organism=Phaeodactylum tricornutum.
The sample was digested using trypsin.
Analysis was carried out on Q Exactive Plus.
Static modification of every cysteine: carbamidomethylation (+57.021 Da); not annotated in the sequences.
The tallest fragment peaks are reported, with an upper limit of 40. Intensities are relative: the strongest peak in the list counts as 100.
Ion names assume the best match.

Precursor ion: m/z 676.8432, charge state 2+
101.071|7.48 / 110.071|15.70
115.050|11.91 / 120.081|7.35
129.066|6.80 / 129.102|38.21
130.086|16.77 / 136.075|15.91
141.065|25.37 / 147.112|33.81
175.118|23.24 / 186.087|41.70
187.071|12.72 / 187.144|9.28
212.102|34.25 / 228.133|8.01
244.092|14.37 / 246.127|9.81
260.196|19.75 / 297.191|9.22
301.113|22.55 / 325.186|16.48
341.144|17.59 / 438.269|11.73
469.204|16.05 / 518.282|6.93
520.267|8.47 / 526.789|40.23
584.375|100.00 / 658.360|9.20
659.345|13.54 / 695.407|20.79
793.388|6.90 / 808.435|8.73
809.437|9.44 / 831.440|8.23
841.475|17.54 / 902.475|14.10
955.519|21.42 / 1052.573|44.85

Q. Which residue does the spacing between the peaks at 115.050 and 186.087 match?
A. The difference is 71.037, which corresponds to alanine (A), residue mass 71.037.

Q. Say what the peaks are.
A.
101.071 → imm(Q)
115.050 → b2
129.066 → internal-GA
129.102 → y1-H2O
130.086 → y1-NH3
147.112 → y1
186.087 → b3
187.071 → internal-AD
212.102 → internal-PN
228.133 → internal-GGI
244.092 → internal-NE
260.196 → y2
301.113 → b4
325.186 → internal-PGGI
341.144 → internal-PNE
438.269 → internal-PGGII
469.204 → internal-PNEQ
526.789 → y10 2+
584.375 → y6
695.407 → y7-NH3
841.475 → y8
955.519 → y9
1052.573 → y10

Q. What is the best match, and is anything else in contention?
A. GGADPNEQPGGIIK (0.99)

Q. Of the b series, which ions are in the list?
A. b2, b3 and b4.